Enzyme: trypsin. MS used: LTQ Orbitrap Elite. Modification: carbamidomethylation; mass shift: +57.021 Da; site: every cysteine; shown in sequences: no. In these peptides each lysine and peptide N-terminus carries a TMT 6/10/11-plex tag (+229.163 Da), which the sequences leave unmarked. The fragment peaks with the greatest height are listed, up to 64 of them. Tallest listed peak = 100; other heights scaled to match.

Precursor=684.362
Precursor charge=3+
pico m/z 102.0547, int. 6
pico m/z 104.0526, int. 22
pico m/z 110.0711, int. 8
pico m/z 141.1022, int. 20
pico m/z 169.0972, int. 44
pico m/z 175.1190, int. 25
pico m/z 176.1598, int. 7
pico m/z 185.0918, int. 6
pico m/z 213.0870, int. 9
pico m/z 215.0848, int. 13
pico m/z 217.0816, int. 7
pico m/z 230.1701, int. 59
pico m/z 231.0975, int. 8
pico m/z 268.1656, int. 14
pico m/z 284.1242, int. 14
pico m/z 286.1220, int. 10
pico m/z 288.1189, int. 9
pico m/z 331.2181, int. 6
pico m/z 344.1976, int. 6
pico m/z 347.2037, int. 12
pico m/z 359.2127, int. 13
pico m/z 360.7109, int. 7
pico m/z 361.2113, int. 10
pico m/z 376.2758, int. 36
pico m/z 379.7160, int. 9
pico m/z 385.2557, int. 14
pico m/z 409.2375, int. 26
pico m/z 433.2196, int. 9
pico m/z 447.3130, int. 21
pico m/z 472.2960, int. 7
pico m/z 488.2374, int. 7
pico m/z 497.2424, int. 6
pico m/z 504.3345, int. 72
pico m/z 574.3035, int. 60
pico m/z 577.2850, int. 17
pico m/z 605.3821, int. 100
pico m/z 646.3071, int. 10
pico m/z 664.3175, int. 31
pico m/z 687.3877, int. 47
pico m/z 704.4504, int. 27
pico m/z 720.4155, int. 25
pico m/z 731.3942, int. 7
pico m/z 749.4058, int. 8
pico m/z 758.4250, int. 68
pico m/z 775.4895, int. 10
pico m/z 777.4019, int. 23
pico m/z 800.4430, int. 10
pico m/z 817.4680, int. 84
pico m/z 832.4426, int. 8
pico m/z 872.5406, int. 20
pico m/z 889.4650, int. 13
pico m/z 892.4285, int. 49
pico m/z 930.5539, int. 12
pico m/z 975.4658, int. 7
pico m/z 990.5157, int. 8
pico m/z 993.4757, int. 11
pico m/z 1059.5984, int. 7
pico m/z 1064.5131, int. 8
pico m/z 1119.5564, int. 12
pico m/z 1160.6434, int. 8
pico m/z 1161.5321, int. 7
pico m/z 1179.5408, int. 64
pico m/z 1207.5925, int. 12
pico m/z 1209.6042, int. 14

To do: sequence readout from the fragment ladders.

Neutral precursor mass: 2050.064 Da, from m/z 684.362 at charge 3+.

y series, read from the C-terminus, starting from water plus a proton (19.018):
y1 376.2758: +357.2580 = K(+229.16)
y2 447.3130: +71.0372 = A
y3 504.3345: +57.0215 = G
y4 605.3821: +101.0476 = T
y5 704.4504: +99.0683 = V
y6 775.4895: +71.0391 = A
y7 872.5406: +97.0511 = P
Last y ion to whole peptide (MH+): 1178.53 = a gap (residues unknown)

The b ions, taken from the N-terminus, build up from a proton (1.007):
b1 361.2113: +360.2040 = M with the terminal +229.16
b3 577.2850: +216.0737 = a mass that would fit D + T, or E + S
b4 664.3175: +87.0325 = S
b5 777.4019: +113.0844 = L/I
b6 892.4285: +115.0266 = D
b7 993.4757: +101.0472 = T
b8 1064.5131: +71.0374 = A
b9 1179.5408: +115.0277 = D

The steps fix M[216.0737]SLDTADPAVTGAK, where a mass stands for residues that they leave open. Leu and Ile weigh the same, so both are written L.

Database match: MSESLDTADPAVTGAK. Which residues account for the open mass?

SE accounts for the 216.0737 gap (calc. 216.075).
Peptide mass: 2050.066 Da (calculated).

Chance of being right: 0.99
Assigned peaks: 102.05: immonium E | 104.05: immonium M | 141.10: int PA-CO | 169.10: int PA | 185.09: int DP-CO | 213.09: int DP | 217.08: int SE | 230.17: tag ion | 268.17: int PAV | 284.12: int ADP | 288.12: int DTA | 361.21: b1 | 376.28: y1 | 447.31: y2 | 504.33: y3 | 577.29: b3 | 605.38: y4 | 646.31: b4-H2O | 664.32: b4 | 704.45: y5 | 749.41: a5 | 775.49: y6 | 777.40: b5 | 872.54: y7 | 892.43: b6 | 975.47: b7-H2O | 993.48: b7 | 1064.51: b8 | 1161.53: b9-H2O | 1179.54: b9